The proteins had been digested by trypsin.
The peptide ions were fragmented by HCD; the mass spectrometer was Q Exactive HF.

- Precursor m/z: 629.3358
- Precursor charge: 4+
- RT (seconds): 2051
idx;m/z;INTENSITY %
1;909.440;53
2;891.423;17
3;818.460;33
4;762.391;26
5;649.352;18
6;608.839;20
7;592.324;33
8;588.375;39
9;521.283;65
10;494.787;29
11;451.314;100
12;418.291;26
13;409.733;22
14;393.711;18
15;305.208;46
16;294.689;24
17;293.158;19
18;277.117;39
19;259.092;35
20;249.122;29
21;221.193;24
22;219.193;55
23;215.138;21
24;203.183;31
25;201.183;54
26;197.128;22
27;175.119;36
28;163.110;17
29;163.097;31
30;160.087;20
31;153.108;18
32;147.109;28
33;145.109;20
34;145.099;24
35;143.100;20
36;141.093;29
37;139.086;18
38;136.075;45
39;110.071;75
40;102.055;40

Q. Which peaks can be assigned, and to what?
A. 451.314: y1; 588.375: y2; 294.689: y2^2+; 818.460: y4; 409.733: y4^2+; 494.787: y6^2+; 608.839: y8^2+; 521.283: b2; 592.324: b3; 909.440: b6; 762.391: b5-H2O; 891.423: b6-H2O; 197.128: internal IT-H2O; 215.138: internal IT; 249.122: internal FE-CO; 277.117: internal FE; 102.055: imm E; 110.071: imm H; 305.208: tag ion

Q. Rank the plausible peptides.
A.
1. [+304.2054]-TDASTEIFELDGITEHK[+304.2054] (prob. 99%)

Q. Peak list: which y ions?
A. y1, y2, y4, y6 and y8.

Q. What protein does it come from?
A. SnoaL-like domain-containing protein (MAE_07350, B0JQ98), residues 33 to 49.

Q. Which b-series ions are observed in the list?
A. b2, b3 and b6.

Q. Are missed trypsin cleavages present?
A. Missed sites: 0.